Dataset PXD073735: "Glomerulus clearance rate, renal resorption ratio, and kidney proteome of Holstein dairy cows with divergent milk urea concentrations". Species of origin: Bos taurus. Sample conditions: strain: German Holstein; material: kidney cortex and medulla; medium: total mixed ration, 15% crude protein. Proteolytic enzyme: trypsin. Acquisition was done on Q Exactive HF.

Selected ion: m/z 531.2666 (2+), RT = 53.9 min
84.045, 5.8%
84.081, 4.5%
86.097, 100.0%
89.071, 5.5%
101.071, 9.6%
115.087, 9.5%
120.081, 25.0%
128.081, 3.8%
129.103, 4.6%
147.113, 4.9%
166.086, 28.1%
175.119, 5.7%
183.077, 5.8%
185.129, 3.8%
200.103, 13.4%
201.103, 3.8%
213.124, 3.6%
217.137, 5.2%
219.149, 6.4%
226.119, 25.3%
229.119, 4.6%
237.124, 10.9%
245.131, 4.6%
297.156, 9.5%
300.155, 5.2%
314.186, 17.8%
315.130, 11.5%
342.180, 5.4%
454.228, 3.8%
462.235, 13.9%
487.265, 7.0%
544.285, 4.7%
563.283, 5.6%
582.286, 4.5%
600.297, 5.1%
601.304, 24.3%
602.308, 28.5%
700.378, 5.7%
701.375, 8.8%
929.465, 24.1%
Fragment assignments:
- 84.045: Imm-Q-NH3
- 86.097: Imm-L/I
- 101.071: Imm-Q
- 120.081: Imm-F
- 166.086: y1
- 183.077: b2-NH3
- 185.129: int(LA)
- 200.103: b2
- 226.119: int(PQ)
- 229.119: int(DL)
- 237.124: y2
- 297.156: int(PQA)
- 300.155: int(DLA)
- 315.130: b3
- 462.235: y4
- 563.283: y5
- 582.286: b6-H2O
- 600.297: b6
Ranking:
1. AQDLATPQAF - 0.99
Mods: none | Elemental formula: C47H72N12O16 | Error: -0.3 ppm | Backbone bonds with an ion: 6 of 9 | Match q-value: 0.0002 | Organism: Bos taurus | Termini: one end was not made by the enzyme | Order not fixed by the main ion series: A1-Q2, L4-A5, P7-Q8